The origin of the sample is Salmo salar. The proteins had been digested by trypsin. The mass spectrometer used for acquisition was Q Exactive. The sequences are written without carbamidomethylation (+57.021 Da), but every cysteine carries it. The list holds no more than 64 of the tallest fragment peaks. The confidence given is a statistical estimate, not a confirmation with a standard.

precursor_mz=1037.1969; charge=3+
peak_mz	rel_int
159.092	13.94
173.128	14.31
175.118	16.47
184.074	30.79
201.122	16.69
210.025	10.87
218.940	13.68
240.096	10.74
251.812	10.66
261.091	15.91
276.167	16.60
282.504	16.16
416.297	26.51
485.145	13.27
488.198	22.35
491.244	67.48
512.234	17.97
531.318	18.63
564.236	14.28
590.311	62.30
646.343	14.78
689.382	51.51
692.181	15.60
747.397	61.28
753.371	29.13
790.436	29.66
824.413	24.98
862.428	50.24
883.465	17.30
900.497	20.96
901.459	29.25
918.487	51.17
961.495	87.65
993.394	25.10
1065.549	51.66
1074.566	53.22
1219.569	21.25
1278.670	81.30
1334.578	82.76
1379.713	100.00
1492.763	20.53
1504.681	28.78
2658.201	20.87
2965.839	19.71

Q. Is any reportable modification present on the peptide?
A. Yes, the peptide has deamidation on N1.

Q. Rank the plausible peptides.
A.
  N(+0.98)SERDATMSILDIGLLTGFIVDTDDLKR (very likely, 85%)

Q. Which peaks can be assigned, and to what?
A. 173.128 int. SI-CO, 175.118 y1, 201.122 int. SI, 416.297 y3, 488.198 b9-H2O^2, 531.318 y4, 646.343 y5, 747.397 y6, 862.428 y7, 961.495 y8, 993.394 b9, 1074.566 y9, 1219.569 b11, 1278.670 y11, 1334.578 b12, 1379.713 y12, 1504.681 b14

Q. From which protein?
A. Complement C3 (LOC106595495, A0A1S3QRL5), residues 1393 to 1420 (not unique: other genes encoding it, 2).

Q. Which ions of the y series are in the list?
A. y1, y3, y4, y5, y6, y7, y8, y9, y11 and y12.

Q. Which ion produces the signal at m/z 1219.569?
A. For m/z 1219.569, the assignment is b11: the first 11 residues (NSERDATMSIL), charge 1+.